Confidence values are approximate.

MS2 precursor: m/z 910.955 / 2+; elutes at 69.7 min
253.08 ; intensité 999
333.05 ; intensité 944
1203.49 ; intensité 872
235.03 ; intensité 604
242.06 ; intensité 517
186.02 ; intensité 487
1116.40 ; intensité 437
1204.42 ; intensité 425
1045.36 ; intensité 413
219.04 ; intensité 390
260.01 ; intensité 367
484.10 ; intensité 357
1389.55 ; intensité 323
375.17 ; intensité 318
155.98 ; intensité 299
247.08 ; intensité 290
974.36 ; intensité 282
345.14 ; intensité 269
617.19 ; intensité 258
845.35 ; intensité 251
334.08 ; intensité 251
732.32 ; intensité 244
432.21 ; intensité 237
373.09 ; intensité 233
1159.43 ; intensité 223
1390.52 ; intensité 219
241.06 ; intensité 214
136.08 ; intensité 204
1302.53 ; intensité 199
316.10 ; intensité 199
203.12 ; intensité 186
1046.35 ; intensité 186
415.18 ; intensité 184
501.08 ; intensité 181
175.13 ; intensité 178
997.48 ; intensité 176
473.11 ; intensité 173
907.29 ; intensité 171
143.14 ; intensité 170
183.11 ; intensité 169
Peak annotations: 260.01: y2, 375.17: y3, 617.19: y5, 732.32: y6, 845.35: y7, 974.36: y8, 1045.36: y9, 1116.40: y10, 1203.49: y11, 1302.53: y12, 1389.55: y13, 186.02: b2, 333.05: b3, 432.21: b4, 242.06: y2-H2O, 316.10: b3-NH3, 415.18: b4-NH3, 501.08: b5-H2O, 1046.35: y9 isotope, 1390.52: y13 isotope
Candidate peptides:
- GQM(ox)VSVSAAELDELDLK (very high, 99%)
Intensity explained: 54%; Observed mass: 1819.895 Da

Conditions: Sample: Exaiptasia diaphana. Sample details: material: host tissue fraction (symbionts removed). Digestion: trypsin. Data were collected with HCD fragmentation on Orbitrap Fusion Lumos. Fragment tolerance: 0.5 m/z.